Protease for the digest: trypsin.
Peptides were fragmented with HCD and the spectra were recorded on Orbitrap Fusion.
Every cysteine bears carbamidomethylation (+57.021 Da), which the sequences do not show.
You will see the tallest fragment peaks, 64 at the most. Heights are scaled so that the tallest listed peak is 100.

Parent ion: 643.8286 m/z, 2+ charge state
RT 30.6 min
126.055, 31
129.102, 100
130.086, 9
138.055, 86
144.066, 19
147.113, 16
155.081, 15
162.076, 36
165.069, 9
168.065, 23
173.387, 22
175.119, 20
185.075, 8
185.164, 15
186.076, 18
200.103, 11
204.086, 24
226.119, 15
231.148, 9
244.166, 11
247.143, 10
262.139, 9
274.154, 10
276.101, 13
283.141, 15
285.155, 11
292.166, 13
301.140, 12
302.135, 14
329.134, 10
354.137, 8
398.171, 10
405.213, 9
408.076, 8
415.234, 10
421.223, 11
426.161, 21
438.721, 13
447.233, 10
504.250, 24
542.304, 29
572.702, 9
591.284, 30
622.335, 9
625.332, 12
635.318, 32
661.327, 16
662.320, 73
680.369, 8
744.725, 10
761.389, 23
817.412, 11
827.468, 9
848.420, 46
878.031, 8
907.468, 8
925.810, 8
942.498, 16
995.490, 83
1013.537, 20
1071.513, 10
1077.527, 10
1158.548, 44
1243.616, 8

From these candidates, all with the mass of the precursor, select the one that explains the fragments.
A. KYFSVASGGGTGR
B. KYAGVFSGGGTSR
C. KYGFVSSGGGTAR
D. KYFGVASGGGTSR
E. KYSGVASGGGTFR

Answer: A
Count of matched b and y ions: 11 for A, 4 for B, 4 for C, 5 for D and 4 for E.

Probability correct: 0.99
Assigned peaks: y1 175.119, b2-H2O 274.154, b2 292.166, int YFS 398.171, int FSVA 405.213, b3-H2O 421.223, y5 447.233, y6 504.250, y7 591.284, b5 625.332, p-NH3++ 635.318, y8 662.320, y9 761.389, y10 848.420, y11 995.490, y12 1158.548